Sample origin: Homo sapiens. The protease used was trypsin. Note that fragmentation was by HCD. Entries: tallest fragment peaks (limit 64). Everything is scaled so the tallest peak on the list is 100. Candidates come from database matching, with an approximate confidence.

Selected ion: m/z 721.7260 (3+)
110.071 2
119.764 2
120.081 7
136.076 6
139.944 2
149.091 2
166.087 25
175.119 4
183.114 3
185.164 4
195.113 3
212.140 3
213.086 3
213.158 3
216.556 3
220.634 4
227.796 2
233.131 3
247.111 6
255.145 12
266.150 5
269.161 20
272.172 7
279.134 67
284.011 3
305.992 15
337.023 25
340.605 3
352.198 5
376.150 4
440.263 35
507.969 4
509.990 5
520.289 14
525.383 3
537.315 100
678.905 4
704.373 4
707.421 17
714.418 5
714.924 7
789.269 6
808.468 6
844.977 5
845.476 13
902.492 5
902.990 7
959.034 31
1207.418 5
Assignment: VM[Oxidation]LDNFALVASLGLSTSRPR, probability 0.90
Elemental formula: C94H159N27O29S
Calculated monoisotopic mass: 2162.1518 Da
Mass error: +2.0 ppm
Bond coverage: 9 of 19
Source protein: Zinc finger protein 324A (ZNF324, O75467)
Explained peaks:
Imm-F 120.081
y1 175.119
b2-CH4SO 183.114
b2 247.111
y2-NH3 255.145
y2 272.172
y6 2+ 352.198
y10 2+ 537.315
y13 2+ 678.905
y14 2+ 714.418
y14 2+ isotope 714.924
y16 2+ 844.977
y17 2+ 902.492
y17 2+ isotope 902.990
y18 2+ 959.034